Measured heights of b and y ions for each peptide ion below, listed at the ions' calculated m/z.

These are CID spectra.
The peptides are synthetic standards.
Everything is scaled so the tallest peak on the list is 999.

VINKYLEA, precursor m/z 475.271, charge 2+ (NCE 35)
213.160 240 b_2
219.098 60 y_2
228.152 10 b_4++
309.684 200 b_5++
327.203 40 b_3
332.182 30 y_3
366.226 50 b_6++
369.195 10 y_6++
425.737 40 y_7++
430.747 999 b_7++
455.298 40 b_4
495.245 20 y_4
618.361 50 b_5
623.340 40 y_5
731.445 220 b_6
737.383 839 y_6
850.467 30 y_7
860.488 140 b_7

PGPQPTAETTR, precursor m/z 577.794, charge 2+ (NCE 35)
276.167 30 y_2
377.214 60 y_3
380.193 190 b_4
388.201 20 y_7++
452.230 20 y_8++
477.246 20 b_5
500.757 390 y_9++
506.257 50 y_4
529.267 130 y_10++
649.330 10 b_7
678.342 30 y_6
775.394 999 y_7
778.373 40 b_8
879.421 10 b_9
903.453 40 y_8
1000.506 30 y_9
1057.527 40 y_10

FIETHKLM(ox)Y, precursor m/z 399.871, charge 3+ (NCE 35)
182.081 80 y_1
261.160 190 b_2
314.658 20 b_5++
329.117 20 y_2
354.181 90 y_5++
378.706 440 b_6++
390.202 70 b_3
404.705 150 y_6++
435.248 20 b_7++
442.201 40 y_3
469.226 849 y_7++
508.765 50 b_8++
525.768 999 y_8++
570.296 60 y_4
707.354 20 y_5
808.402 20 y_6

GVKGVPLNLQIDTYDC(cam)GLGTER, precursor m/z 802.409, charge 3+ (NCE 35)
285.192 70 b_3
304.162 80 y_2
326.213 20 b_7++
342.214 40 b_4
383.235 30 b_8++
396.687 50 y_7++
405.209 120 y_3
439.777 70 b_9++
441.282 500 b_5
454.201 40 y_8++
462.231 539 y_4
503.806 120 b_10++
535.732 40 y_9++
538.335 40 b_6
560.348 250 b_11++
575.315 110 y_5
586.256 120 y_10++
617.861 170 b_12++
632.336 280 y_6
643.770 90 y_11++
651.419 120 b_7
668.385 190 b_13++
700.312 150 y_12++
749.917 410 b_14++
764.341 110 y_13++
765.462 210 b_8
792.367 430 y_7
807.430 10 b_15++
820.883 110 y_14++
877.904 100 y_15++
878.546 160 b_9
887.446 250 b_16++
907.394 719 y_8
915.956 130 b_17++
934.446 30 y_16++
972.498 689 b_18++
982.973 999 y_17++
1001.009 200 b_19++
1006.604 220 b_10
1032.507 20 y_18++
1051.533 150 b_20++
1061.018 60 y_19++
1070.457 300 y_9
1116.054 110 b_21++
1119.688 130 b_11
1125.065 20 y_20++
1171.505 190 y_10
1174.599 40 y_21++
1234.715 70 b_12
1286.532 400 y_11
1335.763 50 b_13
1399.616 140 y_12
1527.674 30 y_13

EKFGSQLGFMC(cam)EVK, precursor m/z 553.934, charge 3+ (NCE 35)
246.181 60 y_2
258.145 20 b_2
268.131 20 y_4++
333.651 130 y_5++
339.166 20 b_6++
375.224 60 y_3
395.708 130 b_7++
405.213 10 b_3
407.185 380 y_6++
424.219 110 b_8++
435.696 390 y_7++
462.235 30 b_4
492.238 230 y_8++
497.753 80 b_9++
535.254 789 y_4
563.273 40 b_10++
599.783 20 y_10++
628.294 60 y_11++
643.289 40 b_11++
666.295 659 y_5
677.325 90 b_6
701.828 200 y_12++
707.810 130 b_12++
757.344 200 b_13++
765.876 20 y_13++
790.409 70 b_7
813.363 579 y_6
847.431 70 b_8
870.385 999 y_7
983.469 90 y_8
994.499 20 b_9

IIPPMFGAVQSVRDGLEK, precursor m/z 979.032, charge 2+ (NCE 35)
446.261 10 y_4
817.422 10 y_15++
865.948 999 y_16++
903.489 10 y_8
905.980 20 b_17++
922.490 20 y_17++
1258.675 10 y_12
1511.804 10 b_14

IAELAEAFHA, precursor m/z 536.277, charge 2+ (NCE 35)
185.128 160 b_2
227.114 50 y_2
314.171 190 b_3
323.153 20 y_6++
374.182 100 y_3
427.255 210 b_4
444.217 80 y_8++
445.219 200 y_4
479.735 40 y_9++
491.753 999 b_9++
498.292 619 b_5
574.262 300 y_5
627.335 120 b_6
645.299 549 y_6
698.372 90 b_7
758.383 250 y_7
845.440 90 b_8
887.426 350 y_8
958.463 80 y_9

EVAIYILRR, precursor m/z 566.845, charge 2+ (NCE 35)
175.119 190 y_1
229.118 80 b_2
279.198 10 y_4++
300.155 150 b_3
331.220 30 y_2
360.729 80 y_5++
413.239 40 b_4
417.271 130 y_6++
444.304 90 y_3
452.790 240 y_7++
479.790 10 b_8++
502.324 889 y_8++
557.388 999 y_4
576.303 30 b_5
689.387 40 b_6
720.452 250 y_5
802.471 10 b_7
833.536 50 y_6
904.573 60 y_7
958.572 529 b_8

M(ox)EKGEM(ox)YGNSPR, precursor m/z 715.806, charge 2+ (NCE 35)
272.172 90 y_2
277.085 80 b_2
359.204 120 y_3
369.643 30 b_6++
405.180 100 b_3
420.687 20 y_7++
462.202 30 b_4
473.247 50 y_4
513.719 60 y_9++
530.268 270 y_5
536.707 20 b_9++
577.767 999 y_10++
580.223 20 b_10++
591.244 220 b_5
628.750 50 b_11++
642.288 120 y_11++
693.331 300 y_6
738.280 50 b_6
840.367 250 y_7
901.343 40 b_7
958.365 20 b_8
969.409 120 y_8
1026.431 959 y_9
1072.407 70 b_9
1154.526 110 y_10
1159.439 80 b_10
1256.492 40 b_11
1283.568 40 y_11

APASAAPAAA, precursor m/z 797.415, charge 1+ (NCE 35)
240.134 50 b_3
327.166 75 b_4
329.182 25 y_4
398.203 125 b_5
400.219 150 y_5
469.241 175 b_6
471.256 175 y_6
558.288 100 y_7
566.293 250 b_7
637.330 575 b_8
708.367 999 b_9
726.378 150 y_9